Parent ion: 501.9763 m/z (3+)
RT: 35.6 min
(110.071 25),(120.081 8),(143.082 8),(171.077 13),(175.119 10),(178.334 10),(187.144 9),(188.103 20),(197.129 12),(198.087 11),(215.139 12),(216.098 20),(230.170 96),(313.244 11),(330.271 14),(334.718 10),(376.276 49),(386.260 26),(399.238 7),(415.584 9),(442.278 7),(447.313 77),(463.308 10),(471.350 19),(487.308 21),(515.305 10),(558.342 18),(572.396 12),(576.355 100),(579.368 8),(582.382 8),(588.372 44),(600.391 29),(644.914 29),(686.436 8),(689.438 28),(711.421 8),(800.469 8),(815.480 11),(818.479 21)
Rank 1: NTLK[TMT6plex]ELEAK[TMT6plex], probability 99%
PTMs: a TMT 6/10/11-plex tag on K4 and a TMT 6/10/11-plex tag on K9 | Share of listed intensity explained: 80% | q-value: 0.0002 | Protein match: Geranylgeranyl pyrophosphate synthase (GGPS1, O95749) | Organism: Homo sapiens
Assigned peaks: {"y3": 576.355, "intact tag": 230.170, "y2": 447.313, "y1": 376.276, "y6^2": 588.372, "y7^2": 644.914, "internal LK[TMT6plex]E": 600.391, "y4": 689.438, "y5": 818.479, "internal K[TMT6plex]E": 487.308, "a2": 188.103, "b2": 216.098, "internal LK[TMT6plex]": 471.350, "y3-H2O": 558.342, "internal TL-H2O": 197.129, "internal TL": 215.139, "internal TLK[TMT6plex]": 572.396, "b5": 815.480, "b2-H2O": 198.087, "b4-H2O^2": 334.718, "internal TL-CO": 187.144, "b4": 686.436, "y6-H2O^2": 579.368, "internal LK[TMT6plex]E-H2O": 582.382, "y5-H2O": 800.469, "b5-H2O^2": 399.238}

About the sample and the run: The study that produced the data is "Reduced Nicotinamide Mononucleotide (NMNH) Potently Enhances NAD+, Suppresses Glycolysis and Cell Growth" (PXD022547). The sample was prepared from Homo sapiens. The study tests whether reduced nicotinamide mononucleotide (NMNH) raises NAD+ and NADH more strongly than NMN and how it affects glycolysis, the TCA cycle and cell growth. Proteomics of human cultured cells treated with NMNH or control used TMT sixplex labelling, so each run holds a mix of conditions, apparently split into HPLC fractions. The sample: material: cultured cells. enzyme=trypsin. MS/MS on Orbitrap Fusion Lumos, fragmentation by HCD.